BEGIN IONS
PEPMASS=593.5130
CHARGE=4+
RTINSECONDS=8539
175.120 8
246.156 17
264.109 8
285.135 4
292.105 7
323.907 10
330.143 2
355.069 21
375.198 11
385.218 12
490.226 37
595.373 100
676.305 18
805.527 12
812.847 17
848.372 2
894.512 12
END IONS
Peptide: FHEHDLFFGHGADNAWDEAR
How sure: 90%
Chemical formula: C107H139N31O32; Matched intensity: 39%; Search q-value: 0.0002; Protein: Ribosomal protein uL3 glutamine methyltransferase (prmB, Q88LV0); Measured neutral mass: 2370.023 Da; Stretches of unproven order: F1-H2, E3-N14
Peak labels: 175.120 [y1]; 246.156 [y2]; 285.135 [b2]; 330.143 [y5-NH3++]; 375.198 [y3]; 490.226 [y4]; 676.305 [y5]; 812.847 [b14++]; 848.372 [b15++]

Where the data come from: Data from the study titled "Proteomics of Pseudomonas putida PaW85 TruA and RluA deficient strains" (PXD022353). Sample: Pseudomonas putida KT2440. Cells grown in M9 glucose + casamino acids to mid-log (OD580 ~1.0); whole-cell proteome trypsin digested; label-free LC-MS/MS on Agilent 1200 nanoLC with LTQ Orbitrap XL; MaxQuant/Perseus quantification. The sample: strain: PaW85 (KT2440 isogenic); material: whole cells; genotype: rluA deletion; medium: M9 glucose + casamino acids; time: mid-log phase. Protein digestion was performed with trypsin. Instrument for these spectra: LTQ Orbitrap XL.